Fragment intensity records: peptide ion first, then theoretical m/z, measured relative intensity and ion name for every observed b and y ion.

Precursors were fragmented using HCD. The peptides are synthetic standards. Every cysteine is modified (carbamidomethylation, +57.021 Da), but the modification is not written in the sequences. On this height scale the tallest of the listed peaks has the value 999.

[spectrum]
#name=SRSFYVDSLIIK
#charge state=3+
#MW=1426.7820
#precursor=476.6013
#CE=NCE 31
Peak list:
#1 147.113|90 (y1)
#2 244.140|20 (b2)
#3 260.197|190 (y2)
#4 321.156|20 (b5 2+)
#5 331.172|40 (b3)
#6 373.281|120 (y3)
#7 478.241|500 (b4)
#8 486.365|70 (y4)
#9 573.397|200 (y5)
#10 641.304|999 (b5)
#11 688.424|689 (y6)
#12 740.373|60 (b6)
#13 787.492|160 (y7)
#14 855.400|30 (b7)
#15 942.432|20 (b8)
#16 1055.516|10 (b9)

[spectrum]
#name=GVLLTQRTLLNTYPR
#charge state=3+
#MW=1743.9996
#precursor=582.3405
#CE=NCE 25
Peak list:
#1 157.097|110 (b2)
#2 175.119|30 (y1)
#3 270.181|300 (b3)
#4 272.172|20 (y2)
#5 382.208|30 (y6 2+)
#6 383.265|40 (b4)
#7 435.235|50 (y3)
#8 435.264|50 (b8 2+)
#9 484.313|20 (b5)
#10 489.274|20 (y8 2+)
#11 491.806|40 (b9 2+)
#12 536.283|70 (y4)
#13 548.348|30 (b10 2+)
#14 567.325|250 (y9 2+)
#15 612.372|30 (b6)
#16 631.354|190 (y10 2+)
#17 650.326|240 (y5)
#18 681.878|999 (y11 2+)
#19 738.420|709 (y12 2+)
#20 763.410|120 (y6)
#21 785.951|60 (b14 2+)
#22 794.962|500 (y13 2+)
#23 869.520|50 (b8)
#24 982.604|40 (b9)

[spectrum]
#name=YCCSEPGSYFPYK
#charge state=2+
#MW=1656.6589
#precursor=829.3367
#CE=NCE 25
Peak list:
#1 147.113|40 (y1)
#2 310.176|30 (y2)
#3 324.101|320 (b2)
#4 407.229|360 (y3)
#5 484.132|130 (b3)
#6 554.297|110 (y4)
#7 571.164|30 (b4)
#8 667.790|40 (y11 2+)
#9 700.207|150 (b5)
#10 717.361|30 (y5)
#11 747.805|130 (y12 2+)
#12 804.393|30 (y6)
#13 861.414|30 (y7)
#14 941.313|20 (b8)
#15 958.467|999 (y8)
#16 1087.510|100 (y9)
#17 1104.376|30 (b9)
#18 1174.542|240 (y10)
#19 1251.445|80 (b10)
#20 1334.572|470 (y11)
#21 1494.603|10 (y12)

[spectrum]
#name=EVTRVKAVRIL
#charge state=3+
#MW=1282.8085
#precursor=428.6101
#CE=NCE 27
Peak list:
#1 132.102|50 (y1)
#2 229.118|30 (b2)
#3 286.200|30 (y5 2+)
#4 350.247|30 (y6 2+)
#5 392.737|20 (b7 2+)
#6 399.782|10 (y7 2+)
#7 401.287|90 (y3)
#8 477.832|80 (y8 2+)
#9 486.267|20 (b4)
#10 500.355|250 (y4)
#11 528.356|999 (y9 2+)
#12 571.393|859 (y5)
#13 576.864|30 (b10 2+)
#14 577.890|220 (y10 2+)
#15 585.336|20 (b5)
#16 699.488|100 (y6)
#17 713.430|20 (b6)
#18 798.556|20 (y7)

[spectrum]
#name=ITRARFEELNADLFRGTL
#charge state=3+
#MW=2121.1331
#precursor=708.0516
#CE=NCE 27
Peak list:
#1 132.102|146 (y1)
#2 186.124|45 (b3 2+)
#3 215.139|34 (b2)
#4 233.150|45 (y2)
#5 299.693|45 (b5 2+)
#6 437.748|79 (b7 2+)
#7 502.270|101 (b8 2+)
#8 593.341|79 (y5)
#9 615.833|67 (b10 2+)
#10 651.352|90 (b11 2+)
#11 689.354|67 (y12 2+)
#12 706.425|303 (y6)
#13 708.865|999 (b12 2+)
#14 765.407|90 (b13 2+)
#15 821.452|101 (y7)
#16 838.941|45 (b14 2+)
#17 876.457|34 (y15 2+)
#18 892.489|90 (y8)
#19 1006.532|67 (y9)
#20 1119.616|34 (y10)

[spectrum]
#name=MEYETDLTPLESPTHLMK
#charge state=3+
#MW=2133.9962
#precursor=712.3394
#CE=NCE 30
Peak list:
#1 147.113|80 (y1)
#2 261.090|589 (b2)
#3 278.153|80 (y2)
#4 363.702|30 (y6 2+)
#5 424.154|90 (b3)
#6 528.296|90 (y4)
#7 553.196|50 (b4)
#8 576.808|500 (y10 2+)
#9 627.332|40 (y11 2+)
#10 726.397|260 (y6)
#11 769.271|120 (b6)
#12 791.911|30 (y14 2+)
#13 813.429|360 (y7)
#14 882.355|50 (b7)
#15 942.471|360 (y8)
#16 1055.555|140 (y9)
#17 1152.608|999 (y10)
#18 1253.656|120 (y11)
#19 1366.740|30 (y12)

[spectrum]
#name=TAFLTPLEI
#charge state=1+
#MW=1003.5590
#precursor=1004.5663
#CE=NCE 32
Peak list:
#1 173.092|120 (b2)
#2 261.145|100 (y2)
#3 320.160|460 (b3)
#4 374.229|80 (y3)
#5 433.245|150 (b4)
#6 471.281|999 (y4)
#7 534.292|130 (b5)
#8 572.329|210 (y5)
#9 631.345|40 (b6)